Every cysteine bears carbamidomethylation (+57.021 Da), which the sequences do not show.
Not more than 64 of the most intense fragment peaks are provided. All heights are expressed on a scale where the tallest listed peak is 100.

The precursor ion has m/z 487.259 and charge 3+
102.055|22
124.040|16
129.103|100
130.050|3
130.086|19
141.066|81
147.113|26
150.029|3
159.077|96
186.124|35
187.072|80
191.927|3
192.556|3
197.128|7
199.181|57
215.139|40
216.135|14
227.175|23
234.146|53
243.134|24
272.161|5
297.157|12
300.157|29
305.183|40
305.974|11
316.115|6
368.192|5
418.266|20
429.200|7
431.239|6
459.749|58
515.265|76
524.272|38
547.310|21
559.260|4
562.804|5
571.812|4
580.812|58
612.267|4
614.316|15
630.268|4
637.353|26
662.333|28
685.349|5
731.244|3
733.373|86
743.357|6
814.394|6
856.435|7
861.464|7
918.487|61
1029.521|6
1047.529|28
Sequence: GEILEGKADEIASK (near certain, 99%)
PTMs: none
Elemental formula: C62H106N16O24
Monoisotopic mass: 1458.7566 Da
Share of listed intensity explained: 85%
Bond coverage: 12 of 13
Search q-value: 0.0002
Protein: Electron transfer flavoprotein small subunit (etfB1, Q188I4)
Protein positions: 237-250
Neutral mass: 1458.755 Da
Residues the ladder does not order: G1-E2
Interpreted peaks:
immonium E	102.055
y1-H2O	129.103
y1-NH3	130.086
y1	147.113
a2	159.077
internal-GK	186.124
b2	187.072
internal-IL-CO	199.181
internal-EI-CO	215.139
y2-H2O	216.135
internal-IL	227.175
y2	234.146
internal-EI	243.134
a3	272.161
b3	300.157
y3	305.183
internal-ADE	316.115
y4	418.266
internal-ADEI	429.200
y8 2+	431.239
y9 2+	459.749
y10-H2O 2+	515.265
y10 2+	524.272
y5	547.310
y11-H2O 2+	571.812
y11 2+	580.812
y12 2+	637.353
y6	662.333
y7	733.373
y8	861.464
y9	918.487
y10-H2O	1029.521
y10	1047.529

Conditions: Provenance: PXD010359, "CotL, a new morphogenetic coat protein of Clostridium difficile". This sample is of Clostridioides difficile 630 origin. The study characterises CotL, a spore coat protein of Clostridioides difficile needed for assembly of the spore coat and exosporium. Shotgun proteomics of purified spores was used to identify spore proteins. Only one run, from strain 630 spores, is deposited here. Sample details: strain: 630; material: spores; extract: total spore proteins, urea 8 M. Proteolysis: trypsin. The mass spectrometer used was Q Exactive HF, with HCD as the fragmentation method.